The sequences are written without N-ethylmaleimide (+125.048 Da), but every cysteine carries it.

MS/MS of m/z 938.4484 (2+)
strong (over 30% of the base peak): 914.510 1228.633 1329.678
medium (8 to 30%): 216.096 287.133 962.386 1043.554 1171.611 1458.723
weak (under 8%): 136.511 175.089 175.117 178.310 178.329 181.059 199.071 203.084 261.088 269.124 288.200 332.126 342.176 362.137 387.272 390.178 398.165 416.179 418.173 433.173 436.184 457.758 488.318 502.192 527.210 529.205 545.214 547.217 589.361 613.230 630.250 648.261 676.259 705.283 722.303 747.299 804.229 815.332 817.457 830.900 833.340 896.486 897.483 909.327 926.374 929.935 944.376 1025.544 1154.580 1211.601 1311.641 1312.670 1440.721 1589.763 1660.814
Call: SQAMETGQEPPMTTVLR (99%)
Mods: none | Formula: C77H130N22O28S2 | Mass error: -2.3 ppm | Intensity explained: 92% | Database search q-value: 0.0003 | Order not fixed by the main ion series: S1-Q2, P11-M12
Identified fragments:
175.089,internal AM-CO
175.117,y(1)
199.071,b(2)-NH3
203.084,internal AM
216.096,b(2)
261.088,internal ME
269.124,b(3)-H2O
287.133,b(3)
288.200,y(2)
332.126,internal AME
362.137,internal MET
387.272,y(3)
390.178,a(4)
416.179,internal ETGQ
418.173,b(4)
433.173,internal AMET
457.758,y(8)^2+
488.318,y(4)
529.205,b(5)-H2O
547.217,b(5)
589.361,y(5)
630.250,b(6)-H2O
648.261,b(6)
705.283,b(7)
815.332,b(8)-H2O
817.457,y(7)
830.900,y(15)^2+
833.340,b(8)
897.483,y(8)-NH3
914.510,y(8)
929.935,prec-NH3^2+
944.376,b(9)-H2O
962.386,b(9)
1025.544,y(9)-H2O
1043.554,y(9)
1154.580,y(10)-NH3
1171.611,y(10)
1211.601,y(11)-NH3
1228.633,y(11)
1329.678,y(12)
1440.721,y(13)-H2O
1458.723,y(13)
1589.763,y(14)
1660.814,y(15)

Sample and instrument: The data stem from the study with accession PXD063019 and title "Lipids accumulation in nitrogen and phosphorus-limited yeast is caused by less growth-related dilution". The study covers Yarrowia lipolytica and Rhodotorula toruloides. Sample details: strain: IFO0880; material: cells; method: label-free data-dependent acquisition, Orbitrap Fusion Lumos. Proteolysis: trypsin. Fragmentation used: HCD.